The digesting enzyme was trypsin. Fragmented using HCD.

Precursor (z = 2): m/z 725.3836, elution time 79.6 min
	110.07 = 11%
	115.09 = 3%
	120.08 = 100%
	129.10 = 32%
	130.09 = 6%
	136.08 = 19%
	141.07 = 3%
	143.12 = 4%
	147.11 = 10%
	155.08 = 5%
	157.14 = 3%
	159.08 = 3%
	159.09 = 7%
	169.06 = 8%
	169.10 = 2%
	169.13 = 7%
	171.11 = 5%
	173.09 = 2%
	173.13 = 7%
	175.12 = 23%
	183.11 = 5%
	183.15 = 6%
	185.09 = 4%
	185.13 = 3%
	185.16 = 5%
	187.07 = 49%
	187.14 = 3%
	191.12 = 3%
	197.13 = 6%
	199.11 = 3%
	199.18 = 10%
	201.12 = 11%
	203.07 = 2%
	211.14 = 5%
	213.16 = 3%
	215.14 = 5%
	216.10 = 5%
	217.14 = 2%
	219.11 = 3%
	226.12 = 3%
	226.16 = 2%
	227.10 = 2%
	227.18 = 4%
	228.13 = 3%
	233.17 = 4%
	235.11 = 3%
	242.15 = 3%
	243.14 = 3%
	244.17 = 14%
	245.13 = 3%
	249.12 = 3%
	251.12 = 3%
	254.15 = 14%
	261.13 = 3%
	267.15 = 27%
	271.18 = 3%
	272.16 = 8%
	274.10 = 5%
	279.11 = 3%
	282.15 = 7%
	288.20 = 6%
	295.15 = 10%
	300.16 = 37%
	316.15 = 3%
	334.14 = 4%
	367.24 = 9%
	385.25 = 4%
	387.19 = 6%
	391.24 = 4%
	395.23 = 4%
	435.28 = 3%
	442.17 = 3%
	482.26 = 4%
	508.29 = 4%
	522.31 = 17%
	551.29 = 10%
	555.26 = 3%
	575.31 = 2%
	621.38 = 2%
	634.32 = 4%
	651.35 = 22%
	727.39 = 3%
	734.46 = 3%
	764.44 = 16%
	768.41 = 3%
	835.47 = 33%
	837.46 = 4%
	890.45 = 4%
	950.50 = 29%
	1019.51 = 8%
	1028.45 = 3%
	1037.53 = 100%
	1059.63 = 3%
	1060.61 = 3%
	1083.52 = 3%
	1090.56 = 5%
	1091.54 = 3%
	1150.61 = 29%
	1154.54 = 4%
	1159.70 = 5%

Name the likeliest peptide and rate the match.
EGLISDAIESFIR (confidence 99%)

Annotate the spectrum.
120.08,imm. F
143.12,internal-GL-CO
157.14,internal-AI-CO
159.08,a2
169.06,b2-H2O
171.11,internal-GL
173.13,internal-IS-CO
175.12,y1
183.11,internal-IS-H2O
185.13,internal-AI
187.07,b2
199.18,internal-LI-CO
201.12,internal-IS
203.07,internal-SD
215.14,internal-IE-CO
227.18,internal-LI
235.11,internal-SF
243.14,internal-IE
271.18,y2-NH3
272.16,a3
274.10,internal-SDA
282.15,b3-H2O
288.20,y2
300.16,b3
387.19,internal-ISDA
395.23,b4-H2O
435.28,y3
482.26,b5-H2O
522.31,y4
634.32,y5-NH3
651.35,y5
764.44,y6
835.47,y7
950.50,y8
1019.51,y9-H2O
1037.53,y9
1150.61,y10

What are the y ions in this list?
y1, y2, y3, y4, y5, y6, y7, y8, y9 and y10.

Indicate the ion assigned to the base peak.
m/z: 120.08 | Ion: imm. F | Description: the immonium ion of phenylalanine

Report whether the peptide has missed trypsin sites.
Missed sites: 0.

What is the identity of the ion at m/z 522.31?
Peak at m/z 522.31, assigned y4: the last 4 residues (SFIR), charge 1+.